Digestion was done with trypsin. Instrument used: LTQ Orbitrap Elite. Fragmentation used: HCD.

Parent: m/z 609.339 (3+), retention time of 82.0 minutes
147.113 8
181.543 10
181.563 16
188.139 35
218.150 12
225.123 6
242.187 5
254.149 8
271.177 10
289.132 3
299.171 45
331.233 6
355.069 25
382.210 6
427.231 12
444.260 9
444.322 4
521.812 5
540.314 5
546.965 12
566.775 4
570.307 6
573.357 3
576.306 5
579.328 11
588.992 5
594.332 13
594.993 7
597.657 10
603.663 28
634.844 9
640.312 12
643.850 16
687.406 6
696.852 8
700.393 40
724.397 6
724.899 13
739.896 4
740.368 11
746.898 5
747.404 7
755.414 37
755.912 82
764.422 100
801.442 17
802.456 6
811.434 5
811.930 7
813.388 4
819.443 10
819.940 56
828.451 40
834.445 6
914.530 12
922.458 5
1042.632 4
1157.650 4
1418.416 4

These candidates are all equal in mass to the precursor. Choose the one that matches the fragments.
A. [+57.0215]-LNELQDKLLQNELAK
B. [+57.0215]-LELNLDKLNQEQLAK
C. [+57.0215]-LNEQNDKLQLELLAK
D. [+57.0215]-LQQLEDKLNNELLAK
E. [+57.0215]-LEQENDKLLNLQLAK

Option D: [+57.0215]-LQQLEDKLNNELLAK.

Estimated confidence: 85%
Ions assigned: y1 147.113; y2 218.150; y3 331.233; y4 444.322; y5 573.357; y6 687.406; y7 801.442; y8 914.530; y9 1042.632; y9++ 521.812; y10 1157.650; y10++ 579.328; y11++ 643.850; y12++ 700.393; y13++ 764.422; y14++ 828.451; b2 299.171; b3 427.231; b4 540.314; b9++ 570.307; y11-H2O++ 634.844; y13-H2O++ 755.414; y13-NH3++ 755.912; y14-H2O++ 819.443; y14-NH3++ 819.940; a2 271.177; p-NH3+++ 603.663; int(KL) 242.187